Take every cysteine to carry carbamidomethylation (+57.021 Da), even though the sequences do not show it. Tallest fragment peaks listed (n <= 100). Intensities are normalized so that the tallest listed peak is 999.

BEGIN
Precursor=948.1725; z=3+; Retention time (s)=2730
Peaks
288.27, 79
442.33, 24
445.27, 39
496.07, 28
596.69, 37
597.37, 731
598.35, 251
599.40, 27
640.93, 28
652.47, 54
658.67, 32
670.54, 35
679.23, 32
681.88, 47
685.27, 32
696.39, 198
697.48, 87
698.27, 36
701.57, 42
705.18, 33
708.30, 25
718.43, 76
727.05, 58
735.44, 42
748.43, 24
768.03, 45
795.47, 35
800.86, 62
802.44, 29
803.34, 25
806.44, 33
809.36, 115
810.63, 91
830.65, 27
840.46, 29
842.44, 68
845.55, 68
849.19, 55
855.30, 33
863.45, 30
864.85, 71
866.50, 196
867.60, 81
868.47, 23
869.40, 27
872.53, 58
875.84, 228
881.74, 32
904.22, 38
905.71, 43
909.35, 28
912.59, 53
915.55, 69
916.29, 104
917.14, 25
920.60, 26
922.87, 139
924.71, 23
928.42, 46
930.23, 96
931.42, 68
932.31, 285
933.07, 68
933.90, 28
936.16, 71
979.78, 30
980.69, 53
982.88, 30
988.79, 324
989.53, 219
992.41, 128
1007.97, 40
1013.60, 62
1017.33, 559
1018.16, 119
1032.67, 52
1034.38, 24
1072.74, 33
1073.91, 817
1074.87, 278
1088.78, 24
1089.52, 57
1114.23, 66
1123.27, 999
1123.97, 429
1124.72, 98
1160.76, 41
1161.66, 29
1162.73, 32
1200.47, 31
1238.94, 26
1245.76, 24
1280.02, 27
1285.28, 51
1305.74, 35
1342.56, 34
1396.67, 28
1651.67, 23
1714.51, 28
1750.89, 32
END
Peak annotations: 288.27: y2 +LR | 597.37: y5 +PPD | 696.39: y6 +V | 809.36: y7 +I | 866.50: y8 +G | 842.44: y15++ | 1160.76: y21++ | 718.43: b8 | 1305.74: b13 | 810.63: b16++ +DAE | 875.84: b17++ +E | 932.31: b18++ +L | 988.79: b19++ +I | 1017.33: b20++ +G | 1073.91: b21++ +I | 1123.27: b22++ +V | 922.87: b18-H2O++ | 598.35: y5 iso1 | 697.48: y6 iso1 | 867.60: y8 iso1
Ranked matches:
1. QGPAPAPVTEPLFDAEELIGIVPPDLR at M+1 | high
Molecular formula: C130H205N31O40 | Calculated monoisotopic mass: 2840.4960 Da | Intensity explained: 56% | Taxon: Mycobacterium tuberculosis

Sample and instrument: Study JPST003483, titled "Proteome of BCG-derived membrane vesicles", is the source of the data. Sample from Mycobacterium tuberculosis variant bovis BCG. The proteomes of membrane vesicles (extracellular vesicles) from Mycobacterium bovis BCG were compared between two culture conditions: static culture in Sauton's medium, used for vaccine production, and planktonic culture in Mueller-Hinton II broth. Two samples came from each condition. Vesicle proteins (10 µg) separated by 12% SDS-PAGE, Coomassie stained, 4 gel pieces per lane excised, reduced, alkylated, trypsin in-gel digested; nanoLC-MS/MS on Orbitrap Velos Pro with Advance UHPLC. Conditions of this sample: strain: BCG; material: membrane vesicles; extract: SDS-PAGE in-gel tryptic digest. Proteins were subjected to digestion with trypsin. The instrument was LTQ Orbitrap Velos Pro. Fragment tolerance: 0.5 m/z.